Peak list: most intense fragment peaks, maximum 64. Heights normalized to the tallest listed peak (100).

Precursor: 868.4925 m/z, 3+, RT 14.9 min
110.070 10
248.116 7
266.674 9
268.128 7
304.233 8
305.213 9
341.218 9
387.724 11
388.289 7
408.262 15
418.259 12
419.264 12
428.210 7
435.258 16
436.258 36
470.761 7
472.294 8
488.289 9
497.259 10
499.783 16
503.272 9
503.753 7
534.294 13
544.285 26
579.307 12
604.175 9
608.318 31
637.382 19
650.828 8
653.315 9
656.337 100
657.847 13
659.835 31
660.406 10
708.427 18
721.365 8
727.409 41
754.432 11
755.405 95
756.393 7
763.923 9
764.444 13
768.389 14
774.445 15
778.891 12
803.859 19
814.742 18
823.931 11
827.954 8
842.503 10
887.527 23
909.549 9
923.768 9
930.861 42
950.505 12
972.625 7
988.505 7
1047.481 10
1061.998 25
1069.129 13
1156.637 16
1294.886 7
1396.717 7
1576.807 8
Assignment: (+304.21)-NMVGMLHQVLVQLQAGEK(+304.21) [99%]
Mods: a TMTpro tag on the N-terminus and a TMTpro tag on K18; Theoretical neutral mass: 2602.4584 Da; Precursor mass error: -1.1 ppm; Cleavages seen: 9 of 17; Protein's organism: Homo sapiens; Observed mass: 2602.456 Da; Residues whose order the peaks leave open: M2-L6, L10-V11, L13-Q14, G16-K18
Peak identities: 110.070 is imm H; 305.213 is intact tag; 341.218 is internal-QVL; 419.264 is b1; 544.285 is b7(2+); 608.318 is b8(2+); 637.382 is y3; 657.847 is b9(2+); 708.427 is y4; 755.405 is b11-NH3(2+); 763.923 is b11(2+); 827.954 is b12(2+); 950.505 is b6

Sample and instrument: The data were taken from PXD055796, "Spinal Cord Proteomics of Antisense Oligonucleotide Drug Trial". The sample derives from Homo sapiens. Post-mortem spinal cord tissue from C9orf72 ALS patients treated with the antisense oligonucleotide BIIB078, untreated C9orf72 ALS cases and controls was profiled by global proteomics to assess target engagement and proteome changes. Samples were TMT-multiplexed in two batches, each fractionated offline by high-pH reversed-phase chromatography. Recorded for this sample: run type: fraction series; material: spinal cord tissue; extract: high-pH reversed-phase peptide fraction; fraction: 57. Proteolysis was carried out with trypsin. The spectra come from Orbitrap Astral, and fragmentation was by HCD.